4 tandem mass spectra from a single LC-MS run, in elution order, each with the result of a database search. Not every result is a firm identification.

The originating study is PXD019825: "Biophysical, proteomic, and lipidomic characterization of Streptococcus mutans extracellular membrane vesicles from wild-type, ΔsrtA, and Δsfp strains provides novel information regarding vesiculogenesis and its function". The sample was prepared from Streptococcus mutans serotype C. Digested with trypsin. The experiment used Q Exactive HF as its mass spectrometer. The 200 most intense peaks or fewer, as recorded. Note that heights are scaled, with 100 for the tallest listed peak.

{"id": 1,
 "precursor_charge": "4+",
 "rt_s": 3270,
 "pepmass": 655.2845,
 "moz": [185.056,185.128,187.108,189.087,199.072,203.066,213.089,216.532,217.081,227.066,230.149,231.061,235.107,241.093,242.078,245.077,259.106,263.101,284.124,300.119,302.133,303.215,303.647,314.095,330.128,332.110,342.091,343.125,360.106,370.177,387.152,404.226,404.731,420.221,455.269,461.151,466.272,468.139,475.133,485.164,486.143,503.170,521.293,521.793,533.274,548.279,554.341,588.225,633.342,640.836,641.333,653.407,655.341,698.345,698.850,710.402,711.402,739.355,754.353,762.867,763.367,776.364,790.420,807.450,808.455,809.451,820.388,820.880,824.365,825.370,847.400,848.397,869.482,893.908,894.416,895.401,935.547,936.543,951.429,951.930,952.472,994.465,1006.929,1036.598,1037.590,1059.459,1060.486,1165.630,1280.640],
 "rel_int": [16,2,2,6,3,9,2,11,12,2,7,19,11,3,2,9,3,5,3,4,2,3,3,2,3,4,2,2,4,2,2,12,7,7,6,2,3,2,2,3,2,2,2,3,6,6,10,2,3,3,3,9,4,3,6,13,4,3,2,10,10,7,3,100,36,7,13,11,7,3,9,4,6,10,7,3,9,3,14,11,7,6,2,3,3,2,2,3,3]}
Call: DDVGNSEDFDEDDETKPPFYKR
Estimated probability: 0.99
Labelled peaks: y6 = 807.450; y6 iso1 = 808.455; b2 = 231.061; y15++ = 951.429; y13++ = 820.388; y5 = 710.402; y6++ = 404.226; int SE = 217.081; int DF-CO = 235.107; y15++ iso1 = 951.930; y12++ iso1 = 763.367; y12++ = 762.867; y14++ = 893.908; y7 = 935.547; a2 = 203.066; int ED = 245.077; int TK = 230.149; y14++ iso1 = 894.416; y6++ iso1 = 404.731; y6 iso2 = 809.451; int SE-CO = 189.087; int DF = 263.101; int DED = 360.106; y5 iso1 = 711.402; int SED = 332.110; y7 iso1 = 936.543; y10++ = 640.836; y8 = 1036.598; y11++ = 698.345; b3 = 330.128; y6-NH3 = 790.420; y10 = 1280.640; int PPFYK = 633.342; y9 = 1165.630; y2 = 303.215; int SE-H2O = 199.072; y10++ iso1 = 641.333; y3 = 466.272; b4 = 387.152; int ED-H2O = 227.066; y12-NH3++ = 754.353; y16-H2O++ = 1006.929; y17++ = 1059.459; a3 = 302.133; int DDET = 461.151; b6 = 588.225; int DEDD = 475.133; int SED-H2O = 314.095; int DED-H2O = 342.091

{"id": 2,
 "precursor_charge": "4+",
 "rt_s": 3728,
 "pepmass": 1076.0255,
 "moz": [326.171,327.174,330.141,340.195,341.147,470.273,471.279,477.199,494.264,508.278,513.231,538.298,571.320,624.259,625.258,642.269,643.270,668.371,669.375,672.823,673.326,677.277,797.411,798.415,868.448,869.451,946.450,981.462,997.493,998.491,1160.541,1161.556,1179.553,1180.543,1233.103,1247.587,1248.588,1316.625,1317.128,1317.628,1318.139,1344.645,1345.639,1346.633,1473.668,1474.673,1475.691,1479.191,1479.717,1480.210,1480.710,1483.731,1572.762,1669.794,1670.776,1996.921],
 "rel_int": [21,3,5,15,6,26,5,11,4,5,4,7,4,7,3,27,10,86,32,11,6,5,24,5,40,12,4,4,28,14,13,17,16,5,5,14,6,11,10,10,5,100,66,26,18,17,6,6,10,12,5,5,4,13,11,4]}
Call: TPDQAEPNKPTPPTYETEKPLEPAPVEPSYEAEPTPPTR
Estimated probability: 0.90
Labelled peaks: y12 = 1344.645; y6 = 668.371; y12 iso1 = 1345.639; y8 = 868.448; y6 iso1 = 669.375; y9 = 997.493; b6 = 642.269; y4 = 470.273; y12 iso2 = 1346.633; y7 = 797.411; y6-NH3++ = 326.171; y13 = 1473.668; b11-H2O = 1161.556; y13 iso1 = 1474.673; b11 = 1179.553; int PNK = 340.195; y11 = 1247.587; y9 iso1 = 998.491; y15 = 1669.794; y10 = 1160.541; y8 iso1 = 869.451; int EPSY = 477.199; y12++ = 672.823; b24++ = 1316.625; b24++ iso2 = 1317.628; b24++ iso1 = 1317.128; b6 iso1 = 643.270; int PNKPT = 538.298; b6-H2O = 624.259; y11 iso1 = 1248.588; y12++ iso1 = 673.326; int PDQ = 341.147; b27++ = 1479.191; b24++ iso3 = 1318.139; int PSYEAE = 677.277; y4 iso1 = 471.279; int PLEPA = 508.278; y7 iso1 = 798.415; y14 = 1572.762; b9 = 981.462; b18 = 1996.921; y5 = 571.320; b5 = 513.231; b6-H2O iso1 = 625.258

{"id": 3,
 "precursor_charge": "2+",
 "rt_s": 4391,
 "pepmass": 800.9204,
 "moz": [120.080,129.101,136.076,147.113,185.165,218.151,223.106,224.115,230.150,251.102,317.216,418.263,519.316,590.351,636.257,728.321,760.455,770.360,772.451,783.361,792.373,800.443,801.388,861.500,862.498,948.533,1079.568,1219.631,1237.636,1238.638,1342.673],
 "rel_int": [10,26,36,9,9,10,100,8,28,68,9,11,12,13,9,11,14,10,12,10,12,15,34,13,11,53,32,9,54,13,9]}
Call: SYLGTMSTGLATTGIK
Estimated probability: 0.90
Labelled peaks: a2 = 223.106; b2 = 251.102; y13 = 1237.636; y10 = 948.533; imm Y = 136.076; y11 = 1079.568; y1-H2O = 129.101; y8 = 760.455; y6 = 590.351; y13 iso1 = 1238.638; y9 = 861.500; y5 = 519.316; y9 iso1 = 862.498; y4 = 418.263; y3 = 317.216; y13-H2O = 1219.631; y1 = 147.113

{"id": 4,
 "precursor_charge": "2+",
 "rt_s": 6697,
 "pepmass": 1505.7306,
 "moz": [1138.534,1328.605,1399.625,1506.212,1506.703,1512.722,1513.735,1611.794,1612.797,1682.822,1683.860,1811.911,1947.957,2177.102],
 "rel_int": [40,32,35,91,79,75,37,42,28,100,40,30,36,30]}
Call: GSEIGDYIVEHQAVNFINFTGSTGIGER
Estimated probability: 0.60
Alternative assignments: something unlisted 0.40
Labelled peaks: y16 = 1682.822; y14 = 1512.722; y15 = 1611.794; y11 = 1138.534; y14 iso1 = 1513.735; y18 = 1947.957; b13 = 1399.625; b12 = 1328.605; y15 iso1 = 1612.797